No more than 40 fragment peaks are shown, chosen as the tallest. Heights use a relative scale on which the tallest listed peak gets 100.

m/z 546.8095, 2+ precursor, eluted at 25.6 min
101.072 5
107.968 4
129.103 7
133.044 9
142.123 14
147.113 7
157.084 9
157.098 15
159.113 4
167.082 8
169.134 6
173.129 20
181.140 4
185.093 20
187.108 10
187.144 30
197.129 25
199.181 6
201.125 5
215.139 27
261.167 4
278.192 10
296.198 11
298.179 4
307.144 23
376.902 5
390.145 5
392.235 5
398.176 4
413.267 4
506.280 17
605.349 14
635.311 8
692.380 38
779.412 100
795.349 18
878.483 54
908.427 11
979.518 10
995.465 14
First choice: LTVSSVNNPR(+6.02) [secure, 99%]
Modifications: a heavy SILAC label on R10 | Molecular formula: C39[13C]6H79N15O16 | Calculated mass: 1091.6031 Da | Precursor mass error: +1.3 ppm | Intensity explained: 64% | Bond coverage: 8 of 9 | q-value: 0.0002 | Protein: Protein PAT1 homolog 1 (PATL1, Q86TB9) | Position in protein: 485-494 | Neutral mass: 1091.604 Da
Identified fragments: 779.41 y7; 878.48 y8; 692.38 y6; 187.14 a2; 215.14 b2; 197.13 b2-H2O; 173.13 internal TV-CO; 506.28 y4; 605.35 y5; 296.20 b3-H2O; 278.19 y2; 187.11 internal VS; 201.13 internal TV; 392.24 y3; 181.14 y1; 159.11 internal VS-CO; 261.17 y2-NH3

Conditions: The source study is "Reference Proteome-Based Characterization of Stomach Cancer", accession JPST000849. Organism: Homo sapiens. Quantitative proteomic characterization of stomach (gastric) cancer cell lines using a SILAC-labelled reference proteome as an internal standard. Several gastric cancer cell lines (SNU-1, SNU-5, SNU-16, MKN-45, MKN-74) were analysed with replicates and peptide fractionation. Protein cleavage by trypsin. Measured on Q Exactive (HCD).